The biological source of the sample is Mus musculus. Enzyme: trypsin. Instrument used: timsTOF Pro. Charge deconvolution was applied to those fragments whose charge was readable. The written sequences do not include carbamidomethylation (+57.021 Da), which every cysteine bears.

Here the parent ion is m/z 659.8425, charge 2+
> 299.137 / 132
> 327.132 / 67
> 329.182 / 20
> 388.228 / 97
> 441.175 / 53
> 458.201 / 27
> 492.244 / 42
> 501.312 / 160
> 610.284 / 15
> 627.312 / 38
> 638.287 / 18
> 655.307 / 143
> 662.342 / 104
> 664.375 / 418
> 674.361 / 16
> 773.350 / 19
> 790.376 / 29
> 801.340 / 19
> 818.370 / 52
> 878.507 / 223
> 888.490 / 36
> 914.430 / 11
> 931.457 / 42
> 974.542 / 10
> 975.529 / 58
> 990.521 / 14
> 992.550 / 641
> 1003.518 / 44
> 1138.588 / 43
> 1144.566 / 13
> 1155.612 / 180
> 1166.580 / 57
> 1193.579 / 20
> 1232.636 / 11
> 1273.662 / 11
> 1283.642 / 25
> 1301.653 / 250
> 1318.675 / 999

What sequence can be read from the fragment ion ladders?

Neutral mass 1317.670 Da (precursor m/z 659.8425, 2+).

With water plus a proton (19.018) as the starting point, the y ladder from the C-terminus reads:
y(n) 388.228: +369.210 = a gap that this step does not resolve
y(n) 501.312: +113.084 = L/I
y(n) 664.375: +163.063 = Y
y(n) 878.507: +214.132 = possibly L/I + T
y(n) 992.550: +114.043 = N
y(n) 1155.612: +163.062 = Y
Delta (MH+ - last y): 163.07 = Y

b ions: N-terminus first, starting mass one proton (1.007):
b2 327.132: +326.125 = a mass that would fit Y + Y
b3 441.175: +114.043 = N
b(n) 655.307: +214.132 = possibly L/I + T
b(n) 818.370: +163.063 = Y
b(n) 931.457: +113.087 = L/I
b(n) 1144.566: +213.109 = possibly G + R, or N + V
Remaining mass between the last b ion and MH+ - H2O: 156.10 = R

Reading, N- to C-terminus: YYN<214.132>YL<213.109>R (unresolved stretches are given as masses). Leu and Ile weigh the same, so both are written L.

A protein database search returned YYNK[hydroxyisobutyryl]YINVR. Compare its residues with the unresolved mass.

Gap 214.132 -> K[hydroxyisobutyryl] (214.132)
Gap 213.109 -> NV (213.111)
The whole peptide comes to 1317.672 Da, against 1317.670 measured.

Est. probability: 90%
Identified fragments: precursor = 1318.68; y7 = 992.55; y5 = 664.38; y6 = 878.51; y8 = 1155.61; y4 = 501.31; b4 = 655.31; a2 = 299.14; y3 = 388.23; b2 = 327.13; y7-NH3 = 975.53; b3 = 441.18; b5 = 818.37; y8-NH3 = 1138.59; b6 = 931.46; YNK[hydroxyisobutyryl] internal = 492.24; a4 = 627.31; a5 = 790.38; NK[hydroxyisobutyryl] internal = 329.18; b5-NH3 = 801.34; b8 = 1144.57; b6-NH3 = 914.43